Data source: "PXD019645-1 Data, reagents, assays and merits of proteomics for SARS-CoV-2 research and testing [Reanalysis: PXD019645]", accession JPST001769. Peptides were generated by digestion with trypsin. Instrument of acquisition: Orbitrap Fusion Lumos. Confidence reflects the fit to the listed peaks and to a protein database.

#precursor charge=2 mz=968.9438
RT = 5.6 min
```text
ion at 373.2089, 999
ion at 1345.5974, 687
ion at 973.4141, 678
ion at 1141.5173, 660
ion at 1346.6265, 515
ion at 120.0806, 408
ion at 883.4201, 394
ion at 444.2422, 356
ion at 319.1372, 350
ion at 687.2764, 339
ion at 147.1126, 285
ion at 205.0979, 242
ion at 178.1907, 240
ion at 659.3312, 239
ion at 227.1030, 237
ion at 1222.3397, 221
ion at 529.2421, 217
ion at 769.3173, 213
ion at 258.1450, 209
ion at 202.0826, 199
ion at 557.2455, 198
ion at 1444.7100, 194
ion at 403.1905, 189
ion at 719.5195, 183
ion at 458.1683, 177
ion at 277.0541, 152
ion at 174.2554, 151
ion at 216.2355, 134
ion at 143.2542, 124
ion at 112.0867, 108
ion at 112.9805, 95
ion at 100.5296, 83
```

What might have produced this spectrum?
FGNSSVGFGSNSHSQAPEK (99%)

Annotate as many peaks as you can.
147.11 y1, 373.21 y3, 444.24 y4, 659.33 y6, 883.42 y8, 1141.52 y11, 1345.60 y13, 205.10 b2, 319.14 b3, 258.15 y2-H2O, 202.08 internal NS, 227.10 internal PE, 120.08 immonium F